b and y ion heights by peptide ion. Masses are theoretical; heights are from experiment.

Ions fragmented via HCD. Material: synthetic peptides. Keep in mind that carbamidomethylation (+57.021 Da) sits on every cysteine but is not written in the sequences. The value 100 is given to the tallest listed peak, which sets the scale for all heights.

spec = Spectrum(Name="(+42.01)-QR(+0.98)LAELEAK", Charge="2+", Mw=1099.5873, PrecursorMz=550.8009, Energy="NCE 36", ions=[(147.113,51,"y1"),(218.150,54,"y2"),(328.162,9,"b2"),(347.193,3,"y3"),(441.246,3,"b3"),(460.277,6,"y4"),(512.283,10,"b4"),(641.325,73,"b5"),(660.356,3,"y6"),(754.409,48,"b6"),(773.440,3,"y7"),(883.452,100,"b7"),(954.489,17,"b8")])

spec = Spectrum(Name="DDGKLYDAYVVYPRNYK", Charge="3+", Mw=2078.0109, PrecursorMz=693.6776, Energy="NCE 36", ions=[(147.113,21,"y1"),(231.061,10,"b2"),(288.083,3,"b3"),(310.176,4,"y2"),(339.190,9,"y5 2+"),(416.178,14,"b4"),(420.722,15,"y6 2+"),(439.698,4,"b8 2+"),(470.256,7,"y7 2+"),(519.790,4,"y8 2+"),(529.262,22,"b5"),(677.373,97,"y5"),(692.325,18,"b6"),(807.352,17,"b7"),(840.436,85,"y6"),(878.389,55,"b8"),(939.505,100,"y7"),(1038.573,41,"y8"),(1041.452,38,"b9"),(1140.521,8,"b10"),(1201.636,8,"y9"),(1272.674,4,"y10")])

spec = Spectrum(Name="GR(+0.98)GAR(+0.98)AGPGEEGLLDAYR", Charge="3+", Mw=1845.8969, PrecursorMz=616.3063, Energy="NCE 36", ions=[(175.119,26,"y1"),(215.114,8,"b2"),(272.135,3,"b3"),(286.151,7,"b6 2+"),(319.169,1,"y5 2+"),(338.182,8,"y2"),(343.172,4,"b4"),(409.219,76,"y3"),(524.246,90,"y4"),(610.301,12,"y11 2+"),(637.330,100,"y5"),(750.414,17,"y6"),(807.436,76,"y7"),(936.479,34,"y8"),(1065.521,7,"y9"),(1097.497,2,"b12"),(1122.543,14,"y10"),(1219.595,6,"y11"),(1276.617,5,"y12"),(1347.654,2,"y13")])

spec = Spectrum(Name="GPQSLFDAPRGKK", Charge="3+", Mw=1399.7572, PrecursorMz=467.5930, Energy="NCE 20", ions=[(147.113,3,"y1"),(155.081,15,"b2"),(283.140,8,"b3"),(328.714,17,"y6 2+"),(370.172,4,"b4"),(386.227,5,"y7 2+"),(459.761,43,"y8 2+"),(483.256,5,"b5"),(516.303,22,"y9 2+"),(559.819,100,"y10 2+"),(623.849,47,"y11 2+"),(627.833,3,"b12 2+"),(630.325,1,"b6"),(656.420,2,"y6"),(745.352,3,"b7")])

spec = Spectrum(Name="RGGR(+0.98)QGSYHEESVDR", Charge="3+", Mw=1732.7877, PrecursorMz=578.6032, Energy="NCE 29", ions=[(175.119,49,"y1"),(290.146,2,"y2"),(307.162,2,"b6 2+"),(350.678,2,"b7 2+"),(389.214,3,"y3"),(428.236,3,"b4"),(436.199,76,"y7 2+"),(476.246,29,"y4"),(500.739,46,"b9 2+"),(517.731,15,"y8 2+"),(556.295,3,"b5"),(561.247,3,"y9 2+"),(565.260,42,"b10 2+"),(589.757,8,"y10 2+"),(605.289,55,"y5"),(613.316,6,"b6"),(629.782,19,"b11 2+"),(653.787,9,"y11 2+"),(673.298,10,"b12 2+"),(700.349,24,"b7"),(722.832,2,"b13 2+"),(734.332,100,"y6"),(780.345,44,"b14 2+"),(789.351,7,"y14 2+"),(863.412,44,"b8"),(871.390,36,"y7"),(1000.471,2,"b9"),(1034.454,5,"y8"),(1178.507,6,"y10")])

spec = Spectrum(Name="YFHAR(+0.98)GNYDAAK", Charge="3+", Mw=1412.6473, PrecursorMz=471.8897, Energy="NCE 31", ions=[(147.113,63,"y1"),(218.150,47,"y2"),(224.603,1,"b3 2+"),(284.142,20,"y5 2+"),(289.187,94,"y3"),(311.139,5,"b2"),(341.164,1,"y6 2+"),(367.174,1,"b6 2+"),(404.214,100,"y4"),(448.198,55,"b3"),(519.235,28,"b4"),(552.265,4,"y10 2+"),(563.241,2,"b9 2+"),(567.277,71,"y5"),(625.799,1,"y11 2+"),(681.320,13,"y6"),(733.342,5,"b6"),(738.342,52,"y7"),(847.385,6,"b7"),(966.464,2,"y9")])